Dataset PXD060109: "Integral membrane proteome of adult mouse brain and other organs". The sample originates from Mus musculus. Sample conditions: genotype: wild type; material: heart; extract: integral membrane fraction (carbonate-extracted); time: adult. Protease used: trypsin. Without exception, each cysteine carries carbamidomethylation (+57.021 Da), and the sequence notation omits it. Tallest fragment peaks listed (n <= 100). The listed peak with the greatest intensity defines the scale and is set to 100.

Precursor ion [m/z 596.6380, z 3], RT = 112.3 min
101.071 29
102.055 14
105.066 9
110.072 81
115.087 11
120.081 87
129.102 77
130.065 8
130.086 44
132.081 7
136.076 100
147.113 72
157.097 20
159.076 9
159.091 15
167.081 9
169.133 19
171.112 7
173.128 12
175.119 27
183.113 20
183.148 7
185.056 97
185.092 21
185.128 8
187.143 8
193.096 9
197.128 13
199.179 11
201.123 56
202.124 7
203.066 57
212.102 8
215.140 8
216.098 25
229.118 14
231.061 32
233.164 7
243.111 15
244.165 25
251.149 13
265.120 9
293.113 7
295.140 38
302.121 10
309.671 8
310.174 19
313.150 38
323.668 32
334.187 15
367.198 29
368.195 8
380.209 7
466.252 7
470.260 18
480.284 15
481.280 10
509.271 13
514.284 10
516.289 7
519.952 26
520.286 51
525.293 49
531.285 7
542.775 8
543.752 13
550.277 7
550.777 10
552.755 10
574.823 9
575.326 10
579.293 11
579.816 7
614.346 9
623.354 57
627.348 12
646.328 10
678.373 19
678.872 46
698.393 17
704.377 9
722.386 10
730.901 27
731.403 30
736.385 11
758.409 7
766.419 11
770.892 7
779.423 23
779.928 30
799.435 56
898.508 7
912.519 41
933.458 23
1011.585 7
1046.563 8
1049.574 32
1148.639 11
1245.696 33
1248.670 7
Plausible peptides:
* DDPSQPVHLTAFLGYK, very strong, 99%
Modifications: none; Monoisotopic mass: 1786.8890 Da; Error: +1.8 ppm; Intensity explained: 66%; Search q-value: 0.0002; Species: Mus musculus; Observed mass: 1786.892 Da
Explained peaks:
136.08,imm Y
120.08,imm F
110.07,imm H
129.10,y1-H2O
147.11,y1
203.07,a2
623.35,y11++
799.44,y7
525.29,y9++
678.87,y12-NH3++
130.09,y1-NH3
912.52,y8
295.14,int(PSQ-H2O)
313.15,int(PSQ)
1245.70,y11
1049.57,y9
231.06,b2
779.93,y14++ 13C
731.40,y13++ 13C
367.20,y3
101.07,imm Q
730.90,y13++
519.95,y14+++
216.10,int(SQ)
779.42,y14++
185.09,int(PS)
157.10,int(PS-CO)
310.17,y2
169.13,int(PV-CO)
678.37,y12-H2O++
698.39,y6
480.28,y4
334.19,int(PVH)
509.27,int(PSQPV)
197.13,int(PV)
251.15,int(HL)
627.35,y5
1148.64,y10
646.33,int(PSQPVH)
722.39,y13-NH3++
575.33,y10++ 13C
574.82,y10++
167.08,int(PS-H2O)
614.35,y11-H2O++
215.14,int(LT)
187.14,int(LT-CO)
516.29,y9-H2O++
171.11,int(LG)